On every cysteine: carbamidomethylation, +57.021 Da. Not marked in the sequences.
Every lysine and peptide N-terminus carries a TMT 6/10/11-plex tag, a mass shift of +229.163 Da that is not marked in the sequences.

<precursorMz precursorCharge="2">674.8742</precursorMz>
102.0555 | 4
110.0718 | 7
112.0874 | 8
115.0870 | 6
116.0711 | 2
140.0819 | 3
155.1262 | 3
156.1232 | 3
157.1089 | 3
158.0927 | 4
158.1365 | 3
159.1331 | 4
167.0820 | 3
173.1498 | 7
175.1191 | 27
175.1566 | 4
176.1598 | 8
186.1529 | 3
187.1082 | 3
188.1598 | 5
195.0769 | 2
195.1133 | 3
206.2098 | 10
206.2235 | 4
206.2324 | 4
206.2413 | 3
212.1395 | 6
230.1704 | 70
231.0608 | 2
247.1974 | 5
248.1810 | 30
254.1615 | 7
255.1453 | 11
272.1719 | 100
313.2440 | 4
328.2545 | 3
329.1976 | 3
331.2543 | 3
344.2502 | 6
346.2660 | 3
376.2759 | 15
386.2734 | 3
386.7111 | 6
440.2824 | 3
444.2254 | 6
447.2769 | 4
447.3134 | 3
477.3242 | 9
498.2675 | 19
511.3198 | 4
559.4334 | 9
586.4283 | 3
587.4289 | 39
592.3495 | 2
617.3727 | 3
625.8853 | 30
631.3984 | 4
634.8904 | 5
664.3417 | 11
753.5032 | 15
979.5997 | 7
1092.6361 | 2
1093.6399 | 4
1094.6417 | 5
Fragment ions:
175.1191: y1
272.1719: y2
498.2675: y4
587.4289: b1
157.1089: y1-H2O
158.0927: y1-NH3
254.1615: y2-H2O
255.1453: y2-NH3
664.3417: y6-H3PO4
753.5032: b3-H3PO4
979.5997: b5-H3PO4
559.4334: a1
625.8853: parent-H3PO4^2
102.0555: imm E
112.0874: imm R-NH3
230.1704: tag ion
Candidate peptides:
* KPS(ph)PEPR [near certain]
PTMs: phosphorylation on S3
Formula: C51[13C]8H100N13[15N]2O18P
Monoisotopic mass: 1347.7317 Da
Share of listed intensity explained: 61%
Bonds covered: 4 of 6
Measured neutral mass: 1347.734 Da

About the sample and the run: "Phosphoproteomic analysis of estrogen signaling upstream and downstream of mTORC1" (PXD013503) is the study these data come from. Sample origin: Homo sapiens. Experimental condition: strain: MCF-7; material: cells; mixed conditions: estrogen; estrogen plus rapamycin. Analysis was carried out on Q Exactive.